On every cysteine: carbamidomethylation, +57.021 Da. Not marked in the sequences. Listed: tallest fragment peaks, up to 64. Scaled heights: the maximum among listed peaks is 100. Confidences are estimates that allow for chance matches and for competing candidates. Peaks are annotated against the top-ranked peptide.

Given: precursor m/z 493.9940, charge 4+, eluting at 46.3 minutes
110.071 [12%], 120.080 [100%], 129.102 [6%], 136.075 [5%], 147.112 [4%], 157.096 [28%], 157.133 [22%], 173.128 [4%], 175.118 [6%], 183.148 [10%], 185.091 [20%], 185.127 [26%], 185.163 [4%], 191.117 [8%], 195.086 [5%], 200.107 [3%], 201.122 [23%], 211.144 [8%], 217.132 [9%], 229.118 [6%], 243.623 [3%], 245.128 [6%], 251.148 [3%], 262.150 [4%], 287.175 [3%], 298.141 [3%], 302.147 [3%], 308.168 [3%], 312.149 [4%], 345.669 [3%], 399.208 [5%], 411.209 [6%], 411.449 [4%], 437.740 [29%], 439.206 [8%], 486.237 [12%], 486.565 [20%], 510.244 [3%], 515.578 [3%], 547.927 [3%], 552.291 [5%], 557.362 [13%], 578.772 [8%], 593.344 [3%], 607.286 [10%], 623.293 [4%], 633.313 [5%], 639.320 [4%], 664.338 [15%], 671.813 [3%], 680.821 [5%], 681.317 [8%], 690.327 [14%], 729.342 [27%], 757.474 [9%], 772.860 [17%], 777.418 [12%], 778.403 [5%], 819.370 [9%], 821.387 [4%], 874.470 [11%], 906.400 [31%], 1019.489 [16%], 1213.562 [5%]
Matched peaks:
y1	175.12
y2	262.15
y3	399.21
y3²⁺	200.11
y4	486.24
y4²⁺	243.62
y5	633.31
y6	690.33
y6²⁺	345.67
y7	819.37
y8	906.40
y9	1019.49
y9²⁺	510.24
y10²⁺	578.77
y11	1213.56
y11²⁺	607.29
y12²⁺	680.82
y13²⁺	729.34
y13³⁺	486.57
y14²⁺	772.86
y14³⁺	515.58
y15²⁺	821.39
y15³⁺	547.93
b2	185.13
y12-H2O²⁺	671.81
a2	157.13
int. PS-CO	157.10
int. LS-CO	173.13
int. PS	185.09
int. GH	195.09
int. LS	201.12
int. FP-CO	217.13
int. FP	245.13
int. HL	251.15
int. PFG	302.15
int. GHL	308.17
int. PFGH	439.21
int. PFGHL	552.29
int. PSPFGH	623.29
int. PFGHLS	639.32
immonium H	110.07
immonium F	120.08
y12²⁺ M+1	681.32
Possible sequences: {"LAFPSPFGHLSEGFSHSR": "99%"}
Modified residues: none
Monoisotopic mass: 1971.9591 Da
Precursor mass error: -6.2 ppm
Intensity explained: 75%
Bonds covered: 16 of 17
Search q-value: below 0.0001
From protein: Sequestosome-1 (SQSTM1, Q13501)
Position in protein: 166-183
Protein's organism: Homo sapiens
Order not fixed by the main ion series: L1-A2

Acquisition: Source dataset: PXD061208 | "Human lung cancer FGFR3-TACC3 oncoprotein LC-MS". The sample was sourced from Homo sapiens. Sample conditions: strain: A549; material: cell lysate immunoprecipitate; extract: anti-FLAG immunoprecipitation. For digestion, trypsin was used. Mass spectrometer: Orbitrap Exploris 480. Fragmentation method: HCD.